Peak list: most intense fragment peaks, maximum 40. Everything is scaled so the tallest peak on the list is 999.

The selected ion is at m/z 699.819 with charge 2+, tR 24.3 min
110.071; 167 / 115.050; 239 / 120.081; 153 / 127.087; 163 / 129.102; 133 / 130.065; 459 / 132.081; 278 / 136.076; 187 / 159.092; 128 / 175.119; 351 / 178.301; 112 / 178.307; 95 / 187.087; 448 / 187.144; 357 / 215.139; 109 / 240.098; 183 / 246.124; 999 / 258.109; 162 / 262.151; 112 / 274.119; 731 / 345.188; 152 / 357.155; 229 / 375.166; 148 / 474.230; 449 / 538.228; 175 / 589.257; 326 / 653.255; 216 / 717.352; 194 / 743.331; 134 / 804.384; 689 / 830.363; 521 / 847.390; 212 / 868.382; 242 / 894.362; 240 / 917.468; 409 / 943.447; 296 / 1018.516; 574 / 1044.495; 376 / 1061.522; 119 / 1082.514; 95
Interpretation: SWTLSK(carb)DEM(ox)SR
Conf.: highly likely, 85%
Alternatives: something unlisted (less likely, 15%)
Calculated mass: 1397.6245 Da | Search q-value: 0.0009 | Protein match: EF-hand domain-containing protein (O3P69_014047, A0AAW0SU72) | Location: 91-101 | Measured neutral mass: 1397.623 Da | Residues the ladder does not order: S1-W2, L4-K6, E8-M9
Fragment annotation: 159.09 is imm. W; 175.12 is y(1); 246.12 is a(2); 262.15 is y(2); 274.12 is b(2); 345.19 is y(3)-CH4SO; 357.16 is b(3)-H2O; 375.17 is b(3); 474.23 is y(4)-CH4SO; 538.23 is y(4); 589.26 is y(5)-CH4SO; 653.26 is y(5); 847.39 is y(7)-CH4SO; 894.36 is y(7)-NH3; 1061.52 is y(9)-CH4SO

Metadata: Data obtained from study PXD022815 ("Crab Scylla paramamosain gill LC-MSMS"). Material from Scylla paramamosain was analysed. The enzyme used for digestion was trypsin. Fragmentation by HCD; spectra measured on Orbitrap Fusion Lumos.